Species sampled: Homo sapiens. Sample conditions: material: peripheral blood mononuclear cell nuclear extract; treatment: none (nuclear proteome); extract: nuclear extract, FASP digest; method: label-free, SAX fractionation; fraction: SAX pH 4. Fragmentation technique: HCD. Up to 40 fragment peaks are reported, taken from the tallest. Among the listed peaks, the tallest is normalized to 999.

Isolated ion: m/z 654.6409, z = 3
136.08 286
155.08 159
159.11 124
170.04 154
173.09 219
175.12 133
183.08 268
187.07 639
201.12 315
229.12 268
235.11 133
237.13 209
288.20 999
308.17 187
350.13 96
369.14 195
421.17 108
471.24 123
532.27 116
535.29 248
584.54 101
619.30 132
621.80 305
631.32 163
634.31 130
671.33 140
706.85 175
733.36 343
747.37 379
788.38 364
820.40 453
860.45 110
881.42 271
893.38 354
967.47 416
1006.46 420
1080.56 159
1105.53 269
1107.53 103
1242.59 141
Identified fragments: imm Y 136.08, a2 173.09, y1 175.12, b2-H2O 183.08, internal GE 187.07, internal DI-CO 201.12, internal DI 229.12, internal YA 235.11, internal VH 237.13, y2 288.20, internal AVH 308.17, internal GEY 350.13, b4-H2O 369.14, internal AGEY 421.17, y4 532.27, y5 619.30, y10 2+ 621.80, y11 2+ 671.33, y12 2+ 706.85, y6 733.36, y13 2+ 788.38, y15 2+ 881.42, y7 893.38, y8 1006.46, y9 1105.53, y10 1242.59
Suggested sequence: EAGEYAVHVLC[+57.0215]NSEDIR (confidence 99%)
Modified residues: carbamidomethylation on C11
Elemental formula: C82H128N24O30S
Calculated monoisotopic mass: 1960.8949 Da
Precursor mass error: +3.0 ppm
Matched intensity: 72%
Backbone bonds with an ion: 13 of 16
Order not fixed by the main ion series: E1-A2, G3-E4, E14-D15